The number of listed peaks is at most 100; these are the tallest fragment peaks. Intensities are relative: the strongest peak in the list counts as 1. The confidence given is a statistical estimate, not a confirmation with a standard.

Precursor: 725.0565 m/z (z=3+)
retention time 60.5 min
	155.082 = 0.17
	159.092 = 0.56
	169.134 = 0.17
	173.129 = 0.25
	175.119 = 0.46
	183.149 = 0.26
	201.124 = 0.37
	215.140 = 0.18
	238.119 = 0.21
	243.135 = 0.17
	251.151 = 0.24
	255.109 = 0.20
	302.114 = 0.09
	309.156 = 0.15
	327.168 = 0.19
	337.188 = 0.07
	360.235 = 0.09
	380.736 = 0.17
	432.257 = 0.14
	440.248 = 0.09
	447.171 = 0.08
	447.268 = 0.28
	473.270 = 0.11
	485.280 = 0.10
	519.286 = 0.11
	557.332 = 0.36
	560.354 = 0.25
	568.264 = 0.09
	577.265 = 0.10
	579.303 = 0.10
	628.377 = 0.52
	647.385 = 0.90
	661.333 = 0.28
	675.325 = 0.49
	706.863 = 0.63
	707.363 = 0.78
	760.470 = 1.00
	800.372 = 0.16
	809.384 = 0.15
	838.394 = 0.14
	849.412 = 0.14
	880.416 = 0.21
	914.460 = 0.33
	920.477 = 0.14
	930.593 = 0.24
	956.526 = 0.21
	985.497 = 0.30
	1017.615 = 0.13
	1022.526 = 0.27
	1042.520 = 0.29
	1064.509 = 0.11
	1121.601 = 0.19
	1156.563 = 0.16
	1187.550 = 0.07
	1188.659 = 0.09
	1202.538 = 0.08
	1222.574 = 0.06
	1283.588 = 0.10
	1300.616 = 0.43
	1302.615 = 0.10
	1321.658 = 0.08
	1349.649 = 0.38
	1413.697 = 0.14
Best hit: SLDRALEEAGNSGILSLSGRK
Posterior probability: 99%
Modifications: none | Monoisotopic mass: 2172.1499 Da | Intensity explained: 37% | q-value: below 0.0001 | Measured neutral mass: 2172.148 Da | Residues whose order the peaks leave open: S1-L2, D3-E8, S12-G13, G19-K21
Assignments: 360.24 y3 +GRK; 447.27 y4 +S; 560.35 y5 +L; 647.39 y6 +S; 760.47 y7 +L; 380.74 y7^2+; 1017.62 y10 +SGI; 201.12 b2 +SL; 914.46 b8; 985.50 b9 +A; 1042.52 b10 +G; 1156.56 b11 +N; 1300.62 b13 +SG; 1413.70 b14 +I; 1283.59 b13-NH3; 173.13 a2; 215.14 internal LE-CO; 243.14 internal LE

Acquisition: The sample is from Mus musculus. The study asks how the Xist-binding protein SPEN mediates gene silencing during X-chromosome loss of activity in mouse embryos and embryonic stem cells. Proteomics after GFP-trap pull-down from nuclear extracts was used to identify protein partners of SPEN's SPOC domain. Recorded for this sample: material: nuclear extract; extract: GFP-trap immunoprecipitate. The proteins were cleaved with trypsin. Run on Q Exactive HF-X, fragmented with HCD.